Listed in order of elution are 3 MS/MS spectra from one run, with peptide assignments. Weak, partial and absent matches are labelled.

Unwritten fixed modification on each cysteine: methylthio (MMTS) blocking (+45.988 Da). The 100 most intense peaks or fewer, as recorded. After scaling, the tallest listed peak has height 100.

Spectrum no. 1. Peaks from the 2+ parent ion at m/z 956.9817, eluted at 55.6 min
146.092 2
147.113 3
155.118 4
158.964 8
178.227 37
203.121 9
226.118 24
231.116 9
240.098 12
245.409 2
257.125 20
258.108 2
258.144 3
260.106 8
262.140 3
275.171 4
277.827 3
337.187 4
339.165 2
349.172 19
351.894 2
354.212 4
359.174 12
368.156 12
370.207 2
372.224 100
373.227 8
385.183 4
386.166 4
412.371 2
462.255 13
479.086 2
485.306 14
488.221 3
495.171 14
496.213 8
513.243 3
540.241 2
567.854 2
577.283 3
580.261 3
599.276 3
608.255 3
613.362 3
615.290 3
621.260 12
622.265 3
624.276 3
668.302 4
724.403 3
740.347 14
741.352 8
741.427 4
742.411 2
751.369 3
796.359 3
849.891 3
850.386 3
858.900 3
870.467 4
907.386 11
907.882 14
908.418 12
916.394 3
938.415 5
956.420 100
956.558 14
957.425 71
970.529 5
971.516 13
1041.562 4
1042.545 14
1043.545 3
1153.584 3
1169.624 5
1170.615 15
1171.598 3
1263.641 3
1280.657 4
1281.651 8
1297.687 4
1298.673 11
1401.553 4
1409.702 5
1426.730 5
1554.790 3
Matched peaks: 147.113 y1 +K, 275.171 y2 +Q, 372.224 y3 +P, 485.306 y4 +L, 613.362 y5 +Q, 741.427 y6 +Q, 870.467 y7 +Q(deam), 971.516 y8 +T, 1042.545 y9 +A, 1170.615 y10 +Q, 1298.673 y11 +Q, 1426.730 y12 +Q, 1554.790 y13 +Q, 231.116 b2 +VM, 359.174 b3 +Q, 615.290 b5 +QQ, 258.144 y2-NH3, 354.212 y3-H2O, 724.403 y6-NH3, 1153.584 y10-NH3, 1280.657 y11-H2O, 1281.651 y11-NH3, 1409.702 y12-NH3, 203.121 a2, 226.118 internal PQ, 257.125 internal QQ, 258.108 internal Q(deam)Q, 260.106 internal MQ, 370.207 internal QQL, 385.183 internal QQQ, 386.166 internal Q(deam)QQ, 513.243 internal QQQQ, 373.227 y3 M+1, 1043.545 y9 M+1
Putative peptide: VMQQQQQATQ(deam)QQLPQK, probability 0.60; or VMQQQQQATQQ(deam)QLPQK, probability 0.35

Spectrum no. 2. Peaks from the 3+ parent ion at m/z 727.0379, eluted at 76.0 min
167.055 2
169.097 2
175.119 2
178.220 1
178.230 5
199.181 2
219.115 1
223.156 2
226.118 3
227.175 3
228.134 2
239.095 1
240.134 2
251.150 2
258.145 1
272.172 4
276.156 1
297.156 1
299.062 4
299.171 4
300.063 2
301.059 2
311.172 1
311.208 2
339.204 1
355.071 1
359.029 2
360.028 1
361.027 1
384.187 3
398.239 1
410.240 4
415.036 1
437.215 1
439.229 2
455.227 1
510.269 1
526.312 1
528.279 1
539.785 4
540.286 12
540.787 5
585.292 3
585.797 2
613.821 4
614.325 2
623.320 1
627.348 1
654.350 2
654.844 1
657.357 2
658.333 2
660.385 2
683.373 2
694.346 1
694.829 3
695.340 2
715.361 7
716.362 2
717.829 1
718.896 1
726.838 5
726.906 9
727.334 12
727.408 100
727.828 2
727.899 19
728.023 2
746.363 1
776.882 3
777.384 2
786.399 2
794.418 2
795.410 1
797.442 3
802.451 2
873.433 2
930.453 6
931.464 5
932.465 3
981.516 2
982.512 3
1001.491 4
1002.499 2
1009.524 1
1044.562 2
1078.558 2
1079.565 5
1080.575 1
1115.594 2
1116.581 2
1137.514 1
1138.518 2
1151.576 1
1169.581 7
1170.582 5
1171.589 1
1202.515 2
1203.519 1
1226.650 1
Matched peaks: 276.156 y2 +EK, 715.361 y7, 786.399 y8 +A, 873.433 y9 +S, 437.215 y9^2+, 930.453 y10 +G, 1001.491 y11 +A, 1169.581 y13 +PA, 585.292 y13^2+, 776.882 y18^2+, 228.134 b3 +GAV, 299.171 b4 +A, 398.239 b5 +V, 627.348 b8 +SAA, 258.145 y2-H2O, 1151.576 y13-H2O, 226.118 internal APG, 240.134 internal AAP, 297.156 internal AAPG, 311.172 internal AAPA, 384.187 internal PGSAA, 455.227 internal PAAGSA, 585.797 y13^2+ M+1, 716.362 y7 M+1, 777.384 y18^2+ M+1, 931.464 y10 M+1, 932.465 y10 M+2, 1002.499 y11 M+1, 1170.582 y13 M+1, 1171.589 y13 M+2
Putative peptide: GAVAVSAAPGSAAPAAGSAPAAAEEK, probability 0.98
Termini: one end was not made by the enzyme

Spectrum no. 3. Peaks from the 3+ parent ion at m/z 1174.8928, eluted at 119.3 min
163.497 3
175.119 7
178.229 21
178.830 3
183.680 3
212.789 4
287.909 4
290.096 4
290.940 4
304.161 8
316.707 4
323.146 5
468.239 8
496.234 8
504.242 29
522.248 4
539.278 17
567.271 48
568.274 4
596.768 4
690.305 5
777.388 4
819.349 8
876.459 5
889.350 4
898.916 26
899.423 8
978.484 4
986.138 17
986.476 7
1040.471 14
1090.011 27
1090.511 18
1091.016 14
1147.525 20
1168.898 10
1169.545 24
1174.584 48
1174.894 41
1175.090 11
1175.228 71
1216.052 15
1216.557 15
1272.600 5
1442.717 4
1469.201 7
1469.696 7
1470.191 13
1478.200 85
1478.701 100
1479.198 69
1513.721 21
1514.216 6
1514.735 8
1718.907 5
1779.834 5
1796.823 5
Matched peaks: 175.119 y1 +R, 304.161 y2 +E, 504.242 y4 +AE, 690.305 y6 +AD, 819.349 y7 +E, 1796.823 y15, 898.916 y15^2+, 1040.471 y18^2+ +PAD, 1090.011 y19^2+ +V, 1147.525 y20^2+ +D, 1216.052 y21^2+ +H, 1272.600 y22^2+ +I, 1478.200 y26^2+, 1513.721 y27^2+ +A, 496.234 b4, 567.271 b5 +A, 978.484 b9, 1442.717 b13, 1469.201 y26-H2O^2+, 468.239 a4, 539.278 a5, 323.146 internal NHA, 568.274 b5 M+1, 899.423 y15^2+ M+1, 1090.511 y19^2+ M+1, 1091.016 y19^2+ M+2, 1216.557 y21^2+ M+1, 1469.696 y26-H2O^2+ M+1, 1470.191 y26-H2O^2+ M+2, 1478.701 y26^2+ M+1, 1479.198 y26^2+ M+2, 1514.216 y27^2+ M+1
Putative peptide: MLNHAPSVQIHDVPADLLTYDRTDEADAEER picked at isotope +1, probability 0.90
From protein: Histone deacetylase 3 (Hdac3, O88895)
Protein positions: 368-398

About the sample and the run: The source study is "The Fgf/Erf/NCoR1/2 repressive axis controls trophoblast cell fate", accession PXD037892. This one is from Mus musculus. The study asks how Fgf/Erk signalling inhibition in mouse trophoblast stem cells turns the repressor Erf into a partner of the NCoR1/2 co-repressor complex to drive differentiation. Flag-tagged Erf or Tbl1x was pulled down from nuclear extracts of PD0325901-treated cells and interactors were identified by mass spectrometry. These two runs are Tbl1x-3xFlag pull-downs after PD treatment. Conditions of this sample: strain: TSGFP trophoblast stem cell line; material: trophoblast stem cells; genotype: Tbl1x-3xFlag overexpression; treatment: PD0325901; dose: 3 µM; extract: anti-FLAG co-immunoprecipitation of nuclear extract, on-bead digest; method: Orbitrap Fusion Lumos. The protein sample was treated with trypsin for digestion. Peptide fragmentation: HCD.